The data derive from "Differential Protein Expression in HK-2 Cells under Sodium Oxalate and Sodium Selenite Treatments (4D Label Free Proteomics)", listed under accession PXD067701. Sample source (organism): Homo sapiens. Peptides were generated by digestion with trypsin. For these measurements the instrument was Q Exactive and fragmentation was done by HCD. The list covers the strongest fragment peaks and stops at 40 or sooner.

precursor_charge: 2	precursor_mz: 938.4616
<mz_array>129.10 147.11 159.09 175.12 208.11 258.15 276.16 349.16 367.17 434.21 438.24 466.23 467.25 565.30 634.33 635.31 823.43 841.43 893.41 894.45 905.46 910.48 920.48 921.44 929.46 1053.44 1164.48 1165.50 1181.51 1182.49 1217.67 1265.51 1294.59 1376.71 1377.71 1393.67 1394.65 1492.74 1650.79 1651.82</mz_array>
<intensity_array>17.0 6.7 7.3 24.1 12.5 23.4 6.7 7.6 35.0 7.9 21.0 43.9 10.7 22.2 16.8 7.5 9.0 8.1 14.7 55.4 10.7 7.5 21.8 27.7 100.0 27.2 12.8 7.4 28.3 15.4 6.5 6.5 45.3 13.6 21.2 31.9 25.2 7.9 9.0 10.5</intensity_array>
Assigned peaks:
| m/z | ion |
|---|---|
| 175.12 | y1 +R |
| 434.21 | y4 +SGD |
| 634.33 | y6 +SL |
| 893.41 | y9 +GSD |
| 1053.44 | y10 +C(+57.02) |
| 1181.51 | y11 +Q |
| 1294.59 | y12 +L |
| 1393.67 | y13 +V |
| 1492.74 | y14 +V |
| 1650.79 | y16 +SA |
| 1164.48 | y11-NH3 |
| 208.11 | b2-H2O |
| 367.17 | b4-NH3 |
| 466.23 | b5-NH3 |
| 565.30 | b6-NH3 |
| 929.46 | precursor-H2O^2 |
| 258.15 | SAV internal |
Possible identities:
1. QPSAVVLQC(+57.02)GSDSLSGDR, probability 90%
Modifications: carbamidomethylation on C9; Precursor mass error: +15.7 ppm; Bond coverage: 10 of 17; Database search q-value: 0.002; From protein: Histone deacetylase 1 (HDAC1, Q13547); Protein's organism: Homo sapiens; Observed mass: 1874.909 Da; Specificity: one end was not made by the enzyme